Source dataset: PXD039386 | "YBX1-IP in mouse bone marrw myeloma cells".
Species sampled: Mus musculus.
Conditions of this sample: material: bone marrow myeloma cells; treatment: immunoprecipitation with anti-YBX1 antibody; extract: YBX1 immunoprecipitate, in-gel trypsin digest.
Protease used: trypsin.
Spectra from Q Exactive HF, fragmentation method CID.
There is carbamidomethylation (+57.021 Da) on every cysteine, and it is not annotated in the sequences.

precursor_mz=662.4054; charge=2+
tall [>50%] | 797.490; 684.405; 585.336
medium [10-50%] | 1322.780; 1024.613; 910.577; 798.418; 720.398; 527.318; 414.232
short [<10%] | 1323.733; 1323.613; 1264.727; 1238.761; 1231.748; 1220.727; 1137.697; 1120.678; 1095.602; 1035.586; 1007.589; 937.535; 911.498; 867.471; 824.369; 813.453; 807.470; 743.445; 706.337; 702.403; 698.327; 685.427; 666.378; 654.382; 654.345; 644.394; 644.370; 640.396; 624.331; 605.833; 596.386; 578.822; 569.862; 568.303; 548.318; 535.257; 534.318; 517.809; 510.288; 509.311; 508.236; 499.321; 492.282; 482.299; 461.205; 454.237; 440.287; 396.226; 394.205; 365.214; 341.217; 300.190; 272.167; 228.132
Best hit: SVINIIVPLAER, almost certain, 99%
Modified residues: none; Chemical formula: C60H106N16O17; Matched intensity: 67%; Bonds covered: 6 of 11; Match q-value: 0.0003; Protein: Chondroitin sulfate N-acetylgalactosaminyltransferase 2 (Csgalnact2, Q8C1F4); Residues the ladder does not order: S1-V2, P8-R12
Assigned peaks: 585.336 -> y5 | 684.405 -> y6 | 797.490 -> y7 | 910.577 -> y8 | 1024.613 -> y9 | 1137.697 -> y10 | 300.190 -> b3 | 414.232 -> b4 | 527.318 -> b5 | 640.396 -> b6 | 568.303 -> y5-NH3 | 1007.589 -> y9-NH3 | 1120.678 -> y10-NH3 | 396.226 -> b4-H2O | 509.311 -> b5-H2O | 510.288 -> b5-NH3 | 499.321 -> a5 | 228.132 -> int IN | 341.217 -> int INI | 440.287 -> int VINI